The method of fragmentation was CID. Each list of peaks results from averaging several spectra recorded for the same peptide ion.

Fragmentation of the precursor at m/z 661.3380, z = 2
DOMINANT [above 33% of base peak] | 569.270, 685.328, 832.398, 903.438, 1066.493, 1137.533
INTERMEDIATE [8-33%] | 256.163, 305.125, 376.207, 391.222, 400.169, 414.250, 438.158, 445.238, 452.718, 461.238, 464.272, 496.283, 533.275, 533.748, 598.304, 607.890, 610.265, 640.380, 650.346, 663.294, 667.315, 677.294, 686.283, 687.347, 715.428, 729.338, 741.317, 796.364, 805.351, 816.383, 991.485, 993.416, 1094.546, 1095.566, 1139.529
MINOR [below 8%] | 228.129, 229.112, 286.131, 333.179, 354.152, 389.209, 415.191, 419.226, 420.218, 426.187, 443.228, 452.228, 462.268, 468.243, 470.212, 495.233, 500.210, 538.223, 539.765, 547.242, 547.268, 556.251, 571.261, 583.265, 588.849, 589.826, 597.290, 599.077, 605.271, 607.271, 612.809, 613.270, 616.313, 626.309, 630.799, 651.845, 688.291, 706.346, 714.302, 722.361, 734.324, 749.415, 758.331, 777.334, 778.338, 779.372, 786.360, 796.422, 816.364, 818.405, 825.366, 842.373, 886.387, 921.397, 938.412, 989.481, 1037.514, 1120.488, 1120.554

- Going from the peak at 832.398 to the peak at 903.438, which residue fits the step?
  The residue mass of alanine (A) is 71.037, which matches the gap of 71.040.

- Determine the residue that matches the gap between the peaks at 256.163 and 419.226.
  Between the peaks lies a gap of 163.063, matching tyrosine (Y), for which the residue mass is 163.063.

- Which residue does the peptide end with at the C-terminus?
  Lysine, K.

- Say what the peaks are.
  333.18 y2 +WK, 461.24 y3 +Q, 598.30 y4 +H, 685.33 y5 +S, 832.40 y6 +F, 903.44 y7 +A, 452.23 y7++, 1066.49 y8 +Y, 533.75 y8++, 1137.53 y9 +A, 569.27 y9++, 256.16 b3 +ALA, 419.23 b4 +Y, 989.48 b9, 495.23 b9++, 667.32 y5-H2O, 886.39 y7-NH3, 443.23 y7-H2O++, 1120.49 y9-NH3, 706.35 b7-H2O

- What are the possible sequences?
  ALAYAFSHQWK, probability 99%

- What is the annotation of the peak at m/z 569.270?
  Identity of m/z 569.270: y9++ - the last 9 residues (AYAFSHQWK), charge 2+.

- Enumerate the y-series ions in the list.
  y2, y3, y4, y5, y6, y7, y8 and y9.

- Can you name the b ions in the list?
  b3, b4 and b9.